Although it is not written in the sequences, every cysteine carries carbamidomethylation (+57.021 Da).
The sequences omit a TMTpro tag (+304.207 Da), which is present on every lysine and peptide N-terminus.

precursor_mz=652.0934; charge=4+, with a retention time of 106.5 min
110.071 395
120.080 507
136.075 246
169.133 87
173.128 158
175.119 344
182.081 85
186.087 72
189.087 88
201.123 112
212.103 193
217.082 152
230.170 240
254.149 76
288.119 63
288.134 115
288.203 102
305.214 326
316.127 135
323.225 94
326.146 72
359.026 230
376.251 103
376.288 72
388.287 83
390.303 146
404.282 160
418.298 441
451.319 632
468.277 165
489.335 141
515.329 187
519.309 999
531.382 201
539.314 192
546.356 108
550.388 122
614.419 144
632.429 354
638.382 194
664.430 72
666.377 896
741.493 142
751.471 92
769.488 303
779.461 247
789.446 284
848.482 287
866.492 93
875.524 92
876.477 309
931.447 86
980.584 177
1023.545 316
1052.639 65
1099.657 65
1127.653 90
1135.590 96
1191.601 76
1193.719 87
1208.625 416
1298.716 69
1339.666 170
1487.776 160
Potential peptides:
1. VDFLSEASIMGQFSHHNIIR | 99%
Modifications: only the fixed ones
Intensity explained: 55%
Backbone bonds with an ion: 13 of 19
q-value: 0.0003
Protein: Ephrin type-A receptor 2 (Epha2, Q03145)
Protein's organism: Mus musculus
Measured neutral mass: 2604.344 Da
What each peak is: 175.119 [y1 +R] | 288.203 [y2 +I] | 515.329 [y4 +NI] | 789.446 [y6 +HH] | 876.477 [y7 +S] | 1023.545 [y8 +F] | 1208.625 [y10 +GQ] | 1339.666 [y11 +M] | 404.282 [b1 +V] | 519.309 [b2 +D] | 666.377 [b3 +F] | 779.461 [b4 +L] | 866.492 [b5 +S] | 1191.601 [y10-NH3] | 848.482 [b5-H2O] | 1135.590 [b8-H2O] | 376.288 [a1] | 638.382 [a3] | 751.471 [a4] | 173.128 [internal-LS-CO] | 186.087 [internal-GQ] | 189.087 [internal-SE-CO] | 201.123 [internal-LS] | 217.082 [internal-SE] | 288.119 [internal-SEA] | 110.071 [immonium H] | 120.080 [immonium F] | 305.214 [intact tag]

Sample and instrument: The origin of the sample is Mus musculus. Experimental condition: material: chondrocytes; extract: total protein (unenriched); fraction: 01. The protease used was trypsin. Measured on Orbitrap Fusion Lumos.